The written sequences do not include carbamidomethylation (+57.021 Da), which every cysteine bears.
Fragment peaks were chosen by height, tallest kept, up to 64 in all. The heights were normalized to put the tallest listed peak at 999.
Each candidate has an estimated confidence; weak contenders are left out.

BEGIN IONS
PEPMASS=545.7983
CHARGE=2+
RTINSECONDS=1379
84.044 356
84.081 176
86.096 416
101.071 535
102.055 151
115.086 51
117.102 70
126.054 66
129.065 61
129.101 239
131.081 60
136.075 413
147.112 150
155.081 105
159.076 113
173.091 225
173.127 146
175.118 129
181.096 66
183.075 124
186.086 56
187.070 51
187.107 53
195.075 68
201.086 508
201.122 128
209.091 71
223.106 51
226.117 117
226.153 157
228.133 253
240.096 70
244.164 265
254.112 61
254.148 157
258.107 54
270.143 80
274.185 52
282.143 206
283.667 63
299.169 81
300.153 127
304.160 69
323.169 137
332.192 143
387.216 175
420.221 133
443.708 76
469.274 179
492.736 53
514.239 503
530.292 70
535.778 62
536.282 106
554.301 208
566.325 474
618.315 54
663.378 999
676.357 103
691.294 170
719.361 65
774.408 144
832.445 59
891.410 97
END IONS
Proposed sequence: EAVQPPPQPK
ID confidence: firm
Share of listed intensity explained: 54%; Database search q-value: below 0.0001; Protein: GRB10 interacting GYF protein 2 (GIGYF2, A0A671Z0I3); Neutral mass: 1089.582 Da
Peak labels:
84.044 → Imm-E-H2O
84.081 → Imm-K-NH3
101.071 → Imm-Q
102.055 → a1
129.101 → y1-H2O
147.112 → y1
173.091 → a2
183.075 → b2-H2O
201.086 → b2
226.153 → y2-H2O
244.164 → y2
282.143 → b3-H2O
283.667 → y5++
299.169 → int(AVQ)
300.153 → b3
323.169 → int(QPP)
332.192 → y6++
420.221 → int(QPPP)
469.274 → y4
566.325 → y5
663.378 → y6
719.361 → b7
774.408 → y7-NH3

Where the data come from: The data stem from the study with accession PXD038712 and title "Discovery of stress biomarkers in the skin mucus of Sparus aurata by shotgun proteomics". Material from Sparus aurata was analysed. Recorded for this sample: material: skin mucus; treatment: hypoxia. Cleaved with trypsin. Acquired on Q Exactive.